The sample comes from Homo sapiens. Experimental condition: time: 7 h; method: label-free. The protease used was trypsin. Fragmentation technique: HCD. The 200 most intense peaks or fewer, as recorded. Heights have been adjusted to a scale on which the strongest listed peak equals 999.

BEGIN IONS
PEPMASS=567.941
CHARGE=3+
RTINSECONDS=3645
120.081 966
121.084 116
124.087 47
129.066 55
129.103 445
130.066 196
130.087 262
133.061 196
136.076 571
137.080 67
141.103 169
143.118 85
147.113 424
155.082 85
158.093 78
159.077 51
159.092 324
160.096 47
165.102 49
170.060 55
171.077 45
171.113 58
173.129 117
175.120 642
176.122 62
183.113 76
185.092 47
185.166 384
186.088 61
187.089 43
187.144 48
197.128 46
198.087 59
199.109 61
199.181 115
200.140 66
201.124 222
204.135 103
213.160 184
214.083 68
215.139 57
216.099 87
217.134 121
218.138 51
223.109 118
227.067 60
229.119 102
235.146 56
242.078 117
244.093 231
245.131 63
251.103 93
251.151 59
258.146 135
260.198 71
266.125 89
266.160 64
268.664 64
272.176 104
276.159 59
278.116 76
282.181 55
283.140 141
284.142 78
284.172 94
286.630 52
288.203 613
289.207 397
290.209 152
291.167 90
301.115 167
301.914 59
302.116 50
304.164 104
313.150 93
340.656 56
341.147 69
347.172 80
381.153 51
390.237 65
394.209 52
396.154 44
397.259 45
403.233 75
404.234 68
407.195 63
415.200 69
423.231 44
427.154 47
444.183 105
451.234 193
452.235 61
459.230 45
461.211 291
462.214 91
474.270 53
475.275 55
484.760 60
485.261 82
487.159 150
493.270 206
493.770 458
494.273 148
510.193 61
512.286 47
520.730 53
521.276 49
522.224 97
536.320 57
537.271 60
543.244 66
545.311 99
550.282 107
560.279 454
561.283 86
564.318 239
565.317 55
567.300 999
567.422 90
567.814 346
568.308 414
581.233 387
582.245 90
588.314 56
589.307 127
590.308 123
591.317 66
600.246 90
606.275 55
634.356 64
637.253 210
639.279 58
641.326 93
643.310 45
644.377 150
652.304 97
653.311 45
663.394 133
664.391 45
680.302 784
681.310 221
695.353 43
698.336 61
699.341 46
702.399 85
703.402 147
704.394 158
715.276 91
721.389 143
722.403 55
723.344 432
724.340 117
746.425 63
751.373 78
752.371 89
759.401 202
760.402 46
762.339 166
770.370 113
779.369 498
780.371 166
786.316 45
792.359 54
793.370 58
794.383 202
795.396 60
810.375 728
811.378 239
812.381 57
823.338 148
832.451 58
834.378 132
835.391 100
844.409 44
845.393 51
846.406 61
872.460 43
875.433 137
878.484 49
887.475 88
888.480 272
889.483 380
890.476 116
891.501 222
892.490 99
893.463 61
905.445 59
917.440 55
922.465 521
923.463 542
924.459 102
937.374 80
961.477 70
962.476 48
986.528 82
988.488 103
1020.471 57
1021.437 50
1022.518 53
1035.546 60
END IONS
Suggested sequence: HQDEAVVLSYVNGDR [90%]
Elemental formula: C72H112N22O26
Monoisotopic mass: 1700.8118 Da
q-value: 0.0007
Neutral mass: 1700.801 Da
Residues whose order the peaks leave open: H1-Q2, G13-D14
Peak annotations: y(1) 175.120 | y(3) 347.172 | y(4) 461.211 | y(5) 560.279 | y(6) 723.344 | y(7) 810.375 | y(8) 923.463 | b(2) 266.125 | b(3) 381.153 | b(4) 510.193 | b(5) 581.233 | b(6) 680.302 | b(6)^2 340.656 | b(7) 779.369 | y(1)-17 158.093 | y(4)-17 444.183 | y(7)-18 792.359 | y(8)-18 905.445 | y(11)-17^2 588.314 | b(7)-17 762.339 | b(8)-17 875.433 | b(9)-18 961.477 | b(13)-17^2 698.336 | a(6) 652.304 | a(7) 751.373 | immonium Y 136.076 | immonium Y iso1 137.080 | y(1) iso1 176.122 | y(4) iso1 462.214 | y(5) iso1 561.283 | a(6) iso1 653.311 | b(6) iso1 681.310 | b(7) iso1 780.371 | y(7) iso1 811.378 | y(7) iso2 812.381 | y(8) iso1 924.459 | b(9)-18 iso1 962.476